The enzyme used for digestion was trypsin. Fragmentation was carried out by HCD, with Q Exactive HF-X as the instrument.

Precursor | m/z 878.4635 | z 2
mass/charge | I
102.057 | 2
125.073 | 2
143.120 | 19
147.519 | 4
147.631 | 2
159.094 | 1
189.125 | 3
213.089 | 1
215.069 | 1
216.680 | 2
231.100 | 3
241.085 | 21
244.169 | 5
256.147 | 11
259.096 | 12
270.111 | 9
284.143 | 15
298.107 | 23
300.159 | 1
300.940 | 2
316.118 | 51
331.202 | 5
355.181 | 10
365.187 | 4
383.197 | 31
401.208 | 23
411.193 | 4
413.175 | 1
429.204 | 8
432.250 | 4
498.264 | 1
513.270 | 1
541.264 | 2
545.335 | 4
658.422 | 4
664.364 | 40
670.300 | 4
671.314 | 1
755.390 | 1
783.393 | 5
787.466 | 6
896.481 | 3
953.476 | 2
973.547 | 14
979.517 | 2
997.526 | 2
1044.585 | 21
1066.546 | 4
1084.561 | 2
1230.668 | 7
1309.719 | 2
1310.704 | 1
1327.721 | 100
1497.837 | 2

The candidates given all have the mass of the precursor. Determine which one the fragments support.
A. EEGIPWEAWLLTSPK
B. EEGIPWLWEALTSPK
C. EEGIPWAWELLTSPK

EEGIPWAWELLTSPK, listed as C.

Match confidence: 99%
Fragment assignments:
102.06 a1
159.09 Imm-W
231.10 a2
241.09 b2-18
244.17 y2
256.15 int PW-28
259.10 b2
284.14 int PW
298.11 b3-18
300.16 int EGI
316.12 b3
331.20 y3
355.18 int PWA
401.21 a4
411.19 b4-18
429.20 b4
432.25 y4
541.26 int PWAW
545.34 y5
658.42 y6
664.36 y11^2+
783.39 int PWAWEL
787.47 y7
973.55 y8
1044.59 y9
1230.67 y10
1309.72 y11-18
1310.70 y11-17
1327.72 y11
1497.84 y13